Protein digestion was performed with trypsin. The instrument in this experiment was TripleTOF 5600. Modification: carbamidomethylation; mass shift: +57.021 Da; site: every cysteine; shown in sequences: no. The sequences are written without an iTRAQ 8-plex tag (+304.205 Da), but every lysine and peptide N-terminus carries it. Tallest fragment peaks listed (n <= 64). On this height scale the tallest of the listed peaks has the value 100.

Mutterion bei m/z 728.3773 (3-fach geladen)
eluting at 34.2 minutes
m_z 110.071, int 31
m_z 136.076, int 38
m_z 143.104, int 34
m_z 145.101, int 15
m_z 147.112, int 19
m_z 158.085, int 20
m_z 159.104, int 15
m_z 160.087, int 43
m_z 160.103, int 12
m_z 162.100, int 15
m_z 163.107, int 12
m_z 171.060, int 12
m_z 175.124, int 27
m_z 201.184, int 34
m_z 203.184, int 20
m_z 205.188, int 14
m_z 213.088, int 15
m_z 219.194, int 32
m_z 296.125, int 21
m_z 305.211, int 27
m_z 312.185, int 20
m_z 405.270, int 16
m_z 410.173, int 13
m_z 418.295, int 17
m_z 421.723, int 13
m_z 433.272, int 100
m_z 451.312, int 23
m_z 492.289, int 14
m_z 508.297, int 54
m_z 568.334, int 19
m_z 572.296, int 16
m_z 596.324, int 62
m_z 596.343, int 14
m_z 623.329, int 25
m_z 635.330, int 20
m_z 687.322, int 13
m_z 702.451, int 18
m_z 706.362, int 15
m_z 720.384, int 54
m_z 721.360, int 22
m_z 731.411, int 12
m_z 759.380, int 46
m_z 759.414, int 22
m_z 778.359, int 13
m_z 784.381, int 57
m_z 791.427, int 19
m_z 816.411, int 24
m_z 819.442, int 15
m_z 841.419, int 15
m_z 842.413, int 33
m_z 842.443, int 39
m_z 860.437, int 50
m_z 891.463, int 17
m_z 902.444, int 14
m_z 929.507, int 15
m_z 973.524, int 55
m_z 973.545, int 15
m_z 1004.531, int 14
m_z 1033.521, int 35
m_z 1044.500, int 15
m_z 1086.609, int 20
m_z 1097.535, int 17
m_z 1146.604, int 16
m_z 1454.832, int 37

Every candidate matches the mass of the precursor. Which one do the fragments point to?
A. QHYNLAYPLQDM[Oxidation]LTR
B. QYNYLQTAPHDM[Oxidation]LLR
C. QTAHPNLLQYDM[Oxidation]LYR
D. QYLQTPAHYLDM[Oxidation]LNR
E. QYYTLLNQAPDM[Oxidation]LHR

E, that is, QYYTLLNQAPDM[Oxidation]LHR. How many b and y ions match? 1 for A, 2 for B, 2 for C, 3 for D and 9 for E.

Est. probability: 98%
Fragment assignments:
immonium H	110.07
immonium Y	136.08
tag ion	305.21
a1	405.27
b1	433.27
y4-64	508.30
a2	568.33
y4	572.30
b2	596.34
y5	687.32
a3	731.41
y6	784.38
b4-18	842.44
b4	860.44
b5	973.52
y9-64	1033.52
b6	1086.61
y9	1097.54
y10-64	1146.60